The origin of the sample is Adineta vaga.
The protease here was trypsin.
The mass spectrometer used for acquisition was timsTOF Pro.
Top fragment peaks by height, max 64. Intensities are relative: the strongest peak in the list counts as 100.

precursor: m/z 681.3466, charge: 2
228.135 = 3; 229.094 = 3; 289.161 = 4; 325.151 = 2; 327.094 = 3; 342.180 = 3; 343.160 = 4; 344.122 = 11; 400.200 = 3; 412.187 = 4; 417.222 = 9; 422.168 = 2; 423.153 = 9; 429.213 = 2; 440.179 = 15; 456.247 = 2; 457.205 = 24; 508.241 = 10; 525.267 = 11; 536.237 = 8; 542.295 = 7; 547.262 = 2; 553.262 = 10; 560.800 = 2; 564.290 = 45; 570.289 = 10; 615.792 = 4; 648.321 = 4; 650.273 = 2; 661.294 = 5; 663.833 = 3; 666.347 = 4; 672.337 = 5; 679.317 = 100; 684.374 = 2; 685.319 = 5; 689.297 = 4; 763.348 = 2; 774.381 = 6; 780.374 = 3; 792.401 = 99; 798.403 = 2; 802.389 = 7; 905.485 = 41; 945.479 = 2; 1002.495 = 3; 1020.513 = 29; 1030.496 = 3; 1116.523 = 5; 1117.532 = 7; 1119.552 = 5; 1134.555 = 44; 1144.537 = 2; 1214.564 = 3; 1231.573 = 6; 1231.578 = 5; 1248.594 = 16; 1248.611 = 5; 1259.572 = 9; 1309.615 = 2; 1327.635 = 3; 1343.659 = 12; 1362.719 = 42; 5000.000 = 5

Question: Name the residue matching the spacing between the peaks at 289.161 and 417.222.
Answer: The two peaks differ by 128.061; this matches glutamine (Q), residue mass 128.059.

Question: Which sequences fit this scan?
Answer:
1) INNDLLDFQNR, secure, 99%

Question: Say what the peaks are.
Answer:
228.135	b2
229.094	int(NN)
289.161	y2
325.151	b3-NH3
342.180	b3
343.160	int(NDL)
344.122	int(NND)
417.222	y3
429.213	a4
440.179	b4-NH3
456.247	int(NDLL)
457.205	b4
542.295	a5
547.262	y4-NH3
553.262	b5-NH3
564.290	y4
570.289	b5
615.792	y10-H2O 2+
666.347	b6-NH3
672.337	parent-H2O 2+
679.317	y5
792.401	y6
798.403	b7
905.485	y7
1002.495	y8-H2O
1020.513	y8
1117.532	y9-NH3
1134.555	y9
1231.573	y10-NH3
1248.594	y10

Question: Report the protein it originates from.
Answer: AAA+ ATPase domain-containing protein (EDS130_LOCUS8074, A0A813XL64, Adineta ricciae), residues 1427 to 1437; it is shared, with other genes numbering 8.

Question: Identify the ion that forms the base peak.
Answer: Assignment for m/z 679.317: y5, i.e. the last 5 residues (DFQNR), charge 1+.